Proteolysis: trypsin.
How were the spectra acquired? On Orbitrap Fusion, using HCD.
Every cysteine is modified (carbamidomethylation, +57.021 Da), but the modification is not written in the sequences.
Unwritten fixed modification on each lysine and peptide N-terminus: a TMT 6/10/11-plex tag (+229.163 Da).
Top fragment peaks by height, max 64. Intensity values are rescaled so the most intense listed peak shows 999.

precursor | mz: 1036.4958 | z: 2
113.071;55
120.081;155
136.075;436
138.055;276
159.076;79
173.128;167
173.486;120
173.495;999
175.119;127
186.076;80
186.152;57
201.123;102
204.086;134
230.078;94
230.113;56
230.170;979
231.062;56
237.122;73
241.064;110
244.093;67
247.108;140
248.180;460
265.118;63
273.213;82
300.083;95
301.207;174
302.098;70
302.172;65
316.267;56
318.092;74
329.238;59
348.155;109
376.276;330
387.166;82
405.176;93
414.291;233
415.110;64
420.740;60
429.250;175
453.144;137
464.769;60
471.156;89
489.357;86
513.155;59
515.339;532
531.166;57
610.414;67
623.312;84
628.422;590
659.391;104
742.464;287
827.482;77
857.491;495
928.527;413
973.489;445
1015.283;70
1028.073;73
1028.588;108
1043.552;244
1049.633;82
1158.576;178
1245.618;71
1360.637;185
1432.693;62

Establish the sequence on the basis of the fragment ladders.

The precursor, m/z 1036.4958 with charge state 2+, has neutral mass 2070.977 Da.

Start at 1.007 (a proton) and follow the b series from the N-terminus:
b1 301.207: +300.200 = A with the terminal +229.16
b2 414.291: +113.084 = L/I
b3 515.339: +101.048 = T
b4 628.422: +113.083 = L/I
b5 742.464: +114.042 = N
b6 857.491: +115.027 = D
b7 928.527: +71.036 = A
b8 1043.552: +115.025 = D
b9 1158.576: +115.024 = D
b10 1245.618: +87.042 = S
b11 1360.637: +115.019 = D
Remainder from the last b ion to MH+ minus water: 693.34 = a gap of unknown composition

These steps get as far as ALTLNDADDSD<693.34>, leaving the gaps open. L = Leu or Ile.

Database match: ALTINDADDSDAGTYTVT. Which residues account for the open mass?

- AGTYTVT: calculated 693.333, observed 693.34
Peptide mass: 2070.980 Da (calculated).

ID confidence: 0.99
Identified fragments:
136.075: imm Y
201.123: y2-H2O
230.113: AGT internal
230.170: intact tag
244.093: DAG internal
273.213: a1
300.083: DDS-H2O internal
301.207: b1
302.098: DAD internal
302.172: y3-H2O
318.092: DDS internal
414.291: b2
515.339: b3
610.414: b4-H2O
628.422: b4
742.464: b5
857.491: b6
928.527: b7
1043.552: b8
1158.576: b9
1245.618: b10
1360.637: b11